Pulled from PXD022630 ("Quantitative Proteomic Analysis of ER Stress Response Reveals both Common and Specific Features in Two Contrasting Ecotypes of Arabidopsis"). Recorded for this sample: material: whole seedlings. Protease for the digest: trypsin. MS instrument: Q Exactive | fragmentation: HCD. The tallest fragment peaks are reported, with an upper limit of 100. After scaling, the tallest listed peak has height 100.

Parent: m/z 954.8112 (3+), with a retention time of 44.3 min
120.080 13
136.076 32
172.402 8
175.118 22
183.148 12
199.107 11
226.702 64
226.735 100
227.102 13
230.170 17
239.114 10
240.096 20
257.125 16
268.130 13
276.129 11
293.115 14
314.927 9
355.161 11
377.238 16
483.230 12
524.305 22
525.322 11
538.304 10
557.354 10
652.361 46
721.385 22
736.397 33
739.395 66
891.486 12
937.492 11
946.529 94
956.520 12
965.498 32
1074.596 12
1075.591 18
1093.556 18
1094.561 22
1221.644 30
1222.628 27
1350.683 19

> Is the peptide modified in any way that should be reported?
Yes. Modification list: a TMT 6/10/11-plex tag on the N-terminus.

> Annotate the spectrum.
ion	m/z
y1	175.118
y4	538.304
y6	736.397
y8	946.529
y9	1074.596
y11	1350.683
b1	377.238
b2	524.305
b3	652.361
b4	739.395
b6	965.498
b7	1093.556
b4-H2O	721.385
a6	937.492
int(PT)	199.107
int(PE)	227.102
int(QQ)	257.125
int(FQ)	276.129
int(YE)	293.115
int(PEQ)	355.161
imm F	120.080
imm Y	136.076
whole tag	230.170
b7 iso1	1094.561

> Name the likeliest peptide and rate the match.
(tmt)-FFQSPEQQQYEFQPLPTSYLR (prob. 0.99)